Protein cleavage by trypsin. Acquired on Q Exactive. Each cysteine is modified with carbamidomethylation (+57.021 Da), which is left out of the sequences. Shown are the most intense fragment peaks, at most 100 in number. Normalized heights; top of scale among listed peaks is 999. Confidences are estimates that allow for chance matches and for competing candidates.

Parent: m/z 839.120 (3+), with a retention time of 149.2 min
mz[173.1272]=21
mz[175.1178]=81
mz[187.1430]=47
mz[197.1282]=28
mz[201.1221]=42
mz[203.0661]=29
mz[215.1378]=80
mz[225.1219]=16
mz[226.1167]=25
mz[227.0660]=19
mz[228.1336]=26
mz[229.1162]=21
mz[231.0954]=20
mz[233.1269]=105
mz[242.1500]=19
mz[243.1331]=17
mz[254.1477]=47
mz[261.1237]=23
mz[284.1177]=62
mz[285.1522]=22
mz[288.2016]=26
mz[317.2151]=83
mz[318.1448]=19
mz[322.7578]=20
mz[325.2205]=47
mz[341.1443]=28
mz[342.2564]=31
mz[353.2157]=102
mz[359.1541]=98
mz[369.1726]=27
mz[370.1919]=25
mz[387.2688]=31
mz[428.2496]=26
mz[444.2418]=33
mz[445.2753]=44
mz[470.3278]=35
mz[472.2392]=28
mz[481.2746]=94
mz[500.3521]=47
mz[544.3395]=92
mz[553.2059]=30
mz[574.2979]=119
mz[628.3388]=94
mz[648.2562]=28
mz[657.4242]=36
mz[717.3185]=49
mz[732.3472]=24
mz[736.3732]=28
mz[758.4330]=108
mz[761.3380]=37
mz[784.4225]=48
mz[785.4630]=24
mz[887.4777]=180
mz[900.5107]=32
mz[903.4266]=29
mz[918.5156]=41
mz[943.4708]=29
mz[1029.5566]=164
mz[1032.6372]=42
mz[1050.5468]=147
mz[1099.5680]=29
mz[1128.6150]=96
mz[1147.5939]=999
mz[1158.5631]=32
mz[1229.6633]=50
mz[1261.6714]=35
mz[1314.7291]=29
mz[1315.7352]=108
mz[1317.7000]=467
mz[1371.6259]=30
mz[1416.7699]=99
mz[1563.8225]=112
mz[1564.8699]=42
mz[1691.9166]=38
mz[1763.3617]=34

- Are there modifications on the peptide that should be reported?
  Yes, the peptide is modified: deamidation on Q17.

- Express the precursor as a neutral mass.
  In daltons, 2514.338, from (m/z − 1.00728) × 3.

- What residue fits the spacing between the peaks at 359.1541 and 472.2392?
  The gap amounts to 113.0851; the matching residue is leucine or isoleucine (L/I) at residue mass 113.0841.

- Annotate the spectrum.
  175.12 (y1) | 197.13 (int PV) | 203.07 (b2) | 215.14 (int EL-28) | 225.12 (int EL-18) | 228.13 (int VQ) | 233.13 (int PY-28) | 243.13 (int EL) | 254.15 (int PVG) | 261.12 (int PY) | 284.12 (b3-18) | 285.15 (int GVQ) | 288.20 (y2) | 341.14 (b4-18) | 353.22 (int PVGV) | 359.15 (b4) | 387.27 (y3) | 444.24 (y7(2+)) | 472.24 (b5) | 481.27 (int PVGVQ) | 500.35 (y4) | 574.30 (y9(2+)) | 628.34 (int PVGVQF) | 758.43 (y6) | 887.48 (y7) | 1050.55 (y8) | 1099.57 (b11) | 1147.59 (y9) | 1317.70 (y11) | 1416.77 (y12) | 1563.82 (y13) | 1691.92 (y14)

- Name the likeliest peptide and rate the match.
  DSVGLPVGVQFVGLPYQ[Deamidated]EELVLR
Confidence: firm

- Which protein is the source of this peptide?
  fatty acid amide hydrolase (MEDL_8527, A0A8S3QFF5), residues 556 to 578.

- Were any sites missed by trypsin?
  Zero.